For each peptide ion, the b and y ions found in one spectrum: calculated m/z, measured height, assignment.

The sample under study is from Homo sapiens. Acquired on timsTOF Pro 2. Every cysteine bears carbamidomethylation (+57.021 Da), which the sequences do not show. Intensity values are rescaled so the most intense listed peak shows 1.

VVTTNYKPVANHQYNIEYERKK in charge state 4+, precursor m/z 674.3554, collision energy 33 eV
300.192;0.225 b3
431.309;0.372 y3
540.296;0.506 y8^2
560.352;0.433 y4
621.828;0.701 y9^2
678.346;0.359 b6
685.857;0.416 y10^2
723.415;0.584 y5
754.386;0.506 y11^2
806.441;0.281 b7
811.408;0.649 y12^2
846.926;0.390 y13^2
852.457;1.000 y6
896.460;0.364 y14^2
921.979;0.520 b16^2
944.987;0.991 y15^2
965.541;0.190 y7
986.500;0.091 b17^2
1009.034;0.208 y16^2
1079.584;0.489 y8
1090.566;0.333 y17^2
1147.587;0.680 y18^2
1198.111;0.610 y19^2
1242.648;0.381 y9
1370.706;0.260 y10

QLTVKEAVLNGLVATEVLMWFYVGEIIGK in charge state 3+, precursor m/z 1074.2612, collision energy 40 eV
317.218;1.000 y3
559.345;0.655 y5
616.366;0.455 y6
715.435;0.700 y7
769.451;0.446 b15^2
878.498;0.473 y8
1025.567;0.600 y9
1211.646;0.618 y10
1342.686;0.563 y11

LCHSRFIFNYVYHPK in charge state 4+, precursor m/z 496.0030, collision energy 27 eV
244.166;0.602 y2
274.122;0.411 b2
401.195;0.502 b6^2
498.213;0.506 b4
531.271;1.000 b8^2
544.288;0.416 y4
588.293;0.658 b9^2
643.356;0.472 y5
914.466;0.238 b7
920.462;0.186 y7

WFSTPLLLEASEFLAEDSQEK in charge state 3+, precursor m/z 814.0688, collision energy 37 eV
276.155;0.459 y2
334.155;0.384 b2
421.187;0.353 b3
460.222;0.055 y8^2
491.246;0.584 y4
522.235;0.337 b4
533.756;0.541 y9^2
606.273;0.502 y5
619.287;0.200 b5
641.794;0.267 y11^2
677.312;0.361 y12^2
732.372;0.706 b6
735.316;0.674 y6
798.375;0.451 y14^2
806.353;1.000 y7
845.456;0.341 b7
854.917;0.604 y15^2
919.437;0.945 y8
958.540;0.255 b8
959.986;0.365 y17^2
1010.510;0.322 y18^2
1066.505;0.274 y9
1087.582;0.290 b9
1127.560;0.435 y20^2
1158.619;0.204 b10
1195.548;0.102 y10
1245.651;0.129 b11
1282.580;0.345 y11
1353.617;0.035 y12
1374.694;0.392 b12
1521.762;0.169 b13
1595.744;0.188 y14

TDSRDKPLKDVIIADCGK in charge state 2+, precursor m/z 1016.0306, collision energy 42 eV
575.242;1.000 b5
663.313;0.603 y6
703.337;0.366 b6
913.474;0.527 b8
990.492;0.557 y9
1481.832;0.099 b13
1667.896;0.366 b15

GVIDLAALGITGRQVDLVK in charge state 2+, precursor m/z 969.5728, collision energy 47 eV
385.208;0.726 b4
474.292;0.619 y4
569.329;0.619 b6
573.361;0.869 y5
640.366;1.000 b7
810.472;0.119 b9
857.520;0.631 y7
914.542;0.738 y8
923.556;0.131 b10
1185.695;0.536 y11
1237.726;0.298 b13
1298.779;0.679 y12
1369.816;0.726 y13
1464.853;0.464 b15
1579.880;0.774 b16
1668.964;0.667 y16